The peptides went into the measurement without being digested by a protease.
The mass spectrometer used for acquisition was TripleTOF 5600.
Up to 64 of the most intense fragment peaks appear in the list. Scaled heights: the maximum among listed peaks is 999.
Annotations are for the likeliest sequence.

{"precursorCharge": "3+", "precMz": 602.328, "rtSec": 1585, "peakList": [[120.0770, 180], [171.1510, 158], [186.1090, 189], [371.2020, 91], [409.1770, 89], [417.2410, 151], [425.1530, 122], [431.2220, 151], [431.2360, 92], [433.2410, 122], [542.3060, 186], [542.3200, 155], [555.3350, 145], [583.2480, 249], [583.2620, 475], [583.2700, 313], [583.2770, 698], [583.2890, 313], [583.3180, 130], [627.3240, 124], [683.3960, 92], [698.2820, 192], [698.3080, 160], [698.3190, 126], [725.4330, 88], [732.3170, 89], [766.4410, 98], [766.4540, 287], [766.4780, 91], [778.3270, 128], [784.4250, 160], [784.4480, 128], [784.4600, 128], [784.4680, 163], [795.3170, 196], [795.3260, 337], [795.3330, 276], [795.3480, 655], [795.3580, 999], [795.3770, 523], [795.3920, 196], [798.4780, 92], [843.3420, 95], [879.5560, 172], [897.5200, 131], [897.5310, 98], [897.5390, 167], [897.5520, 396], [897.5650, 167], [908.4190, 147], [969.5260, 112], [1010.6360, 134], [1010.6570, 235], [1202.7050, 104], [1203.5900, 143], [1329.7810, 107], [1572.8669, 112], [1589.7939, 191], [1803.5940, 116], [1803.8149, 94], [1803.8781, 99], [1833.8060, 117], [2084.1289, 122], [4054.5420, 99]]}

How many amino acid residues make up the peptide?
Length: 15 residues.

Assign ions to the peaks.
583.2620 -> y4 | 698.2820 -> y5 | 795.3480 -> y6 | 908.4190 -> y7 | 555.3350 -> b5 | 683.3960 -> b6 | 784.4600 -> b7 | 897.5390 -> b8 | 1010.6360 -> b9 | 778.3270 -> y6-NH3 | 1589.7939 -> y13-NH3 | 795.3920 -> y13-NH3^2 | 766.4410 -> b7-H2O | 879.5560 -> b8-H2O | 171.1510 -> a2

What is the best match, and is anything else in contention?
VVDLKQTIIPDYRNM (near certain, 99%)

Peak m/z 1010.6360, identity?
m/z 1010.6360 is due to b9, that is, the first 9 residues (VVDLKQTII), charge 1+.

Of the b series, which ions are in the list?
b5, b6, b7, b8 and b9.

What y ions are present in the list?
y4, y5, y6 and y7.

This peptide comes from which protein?
Immunoglobulin heavy constant gamma 1 (IGHG1, P01857), residues 380 to 394 (not unique: other genes encoding it, 1).